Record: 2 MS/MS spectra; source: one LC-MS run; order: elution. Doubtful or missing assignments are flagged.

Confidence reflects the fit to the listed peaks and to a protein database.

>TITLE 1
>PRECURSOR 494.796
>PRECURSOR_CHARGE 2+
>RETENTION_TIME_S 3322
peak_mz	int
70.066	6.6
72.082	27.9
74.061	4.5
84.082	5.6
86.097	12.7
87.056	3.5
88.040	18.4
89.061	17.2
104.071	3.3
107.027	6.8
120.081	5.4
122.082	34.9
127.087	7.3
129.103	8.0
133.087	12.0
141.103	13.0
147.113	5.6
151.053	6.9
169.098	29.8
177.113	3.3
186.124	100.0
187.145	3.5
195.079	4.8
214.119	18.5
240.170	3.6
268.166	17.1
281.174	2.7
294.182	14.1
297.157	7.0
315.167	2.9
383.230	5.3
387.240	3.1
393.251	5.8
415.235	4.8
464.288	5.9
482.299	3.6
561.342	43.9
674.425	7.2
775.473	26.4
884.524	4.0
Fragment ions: no assignments
Likeliest peptide: no confident match

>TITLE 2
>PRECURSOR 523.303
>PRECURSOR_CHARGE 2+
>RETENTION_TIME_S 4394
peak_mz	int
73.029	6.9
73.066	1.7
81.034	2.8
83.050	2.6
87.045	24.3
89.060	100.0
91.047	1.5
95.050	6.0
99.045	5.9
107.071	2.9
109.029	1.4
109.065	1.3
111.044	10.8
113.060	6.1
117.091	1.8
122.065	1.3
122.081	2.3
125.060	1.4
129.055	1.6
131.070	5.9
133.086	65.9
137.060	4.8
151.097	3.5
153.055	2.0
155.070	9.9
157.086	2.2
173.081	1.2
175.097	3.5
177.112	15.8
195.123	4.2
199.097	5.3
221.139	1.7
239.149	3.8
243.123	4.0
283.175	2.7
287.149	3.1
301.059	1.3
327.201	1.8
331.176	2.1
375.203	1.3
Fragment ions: no assignments
Likeliest peptide: unknown

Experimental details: The material is from Homo sapiens. HLA class II DQB1*06:03:DQA1*01:03 proteins were purified from two EBV-transformed B cell lines and their bound peptides were identified by LC-MS/MS. The question is which HLA class I derived peptides are presented, in a line strongly reactive to a patient serum versus a weakly reactive one. The peptides under study were measured in the absence of a protease digestion step. Spectra from Q Exactive, fragmentation method HCD.